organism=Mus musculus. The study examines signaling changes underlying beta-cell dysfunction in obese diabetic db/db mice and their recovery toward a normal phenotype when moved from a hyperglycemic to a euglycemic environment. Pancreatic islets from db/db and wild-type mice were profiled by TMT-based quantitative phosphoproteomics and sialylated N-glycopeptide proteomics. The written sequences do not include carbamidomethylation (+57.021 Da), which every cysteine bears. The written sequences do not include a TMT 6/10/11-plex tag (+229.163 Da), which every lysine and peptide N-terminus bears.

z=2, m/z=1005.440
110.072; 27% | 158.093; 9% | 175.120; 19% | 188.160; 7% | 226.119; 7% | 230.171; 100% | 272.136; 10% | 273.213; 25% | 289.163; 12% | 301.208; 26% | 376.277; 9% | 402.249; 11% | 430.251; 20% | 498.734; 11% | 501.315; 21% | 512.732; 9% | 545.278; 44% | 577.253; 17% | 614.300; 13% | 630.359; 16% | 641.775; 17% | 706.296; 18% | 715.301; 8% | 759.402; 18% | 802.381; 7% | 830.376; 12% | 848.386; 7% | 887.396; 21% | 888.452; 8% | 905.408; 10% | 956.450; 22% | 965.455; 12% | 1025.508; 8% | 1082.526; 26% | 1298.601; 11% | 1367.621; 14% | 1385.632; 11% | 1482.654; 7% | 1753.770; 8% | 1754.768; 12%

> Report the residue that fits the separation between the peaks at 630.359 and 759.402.
Between the peaks lies a gap of 129.043, matching glutamate (E), for which the residue mass is 129.043.

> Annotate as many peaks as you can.
110.072 [Imm-H]; 158.093 [y1-NH3]; 175.120 [y1]; 230.171 [cleaved tag]; 272.136 [y3-NH3]; 273.213 [a1]; 289.163 [y3]; 301.208 [b1]; 402.249 [y4]; 430.251 [b2]; 501.315 [y5]; 512.732 [b8-H3PO4(2+)]; 545.278 [b3]; 577.253 [b9-H3PO4(2+)]; 614.300 [b4-H3PO4]; 630.359 [y6]; 641.775 [b10-H3PO4(2+)]; 706.296 [b11-H3PO4(2+)]; 759.402 [y7]; 830.376 [b6-H3PO4]; 887.396 [b7-H3PO4]; 888.452 [y8]; 956.450 [p-H3PO4(2+)]; 1025.508 [y9]; 1082.526 [y10]; 1298.601 [y12]; 1367.621 [y13-H3PO4]; 1482.654 [y14-H3PO4]

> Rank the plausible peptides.
AEDS[Phospho]SEGHEEEVLGGR
ID confidence: 0.90
Also possible: AEDSS[Phospho]EGHEEEVLGGR (confidence 0.05)

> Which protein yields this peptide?
Receptor-type tyrosine-protein phosphatase-like N (Ptprn, Q60673), residues 304 to 319.

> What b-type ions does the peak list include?
b1, b2 and b3.

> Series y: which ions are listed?
y1, y3, y4, y5, y6, y7, y8, y9, y10 and y12.

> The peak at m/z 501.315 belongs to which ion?
m/z 501.315 corresponds to y5, i.e. the last 5 residues (VLGGR), charge 1+.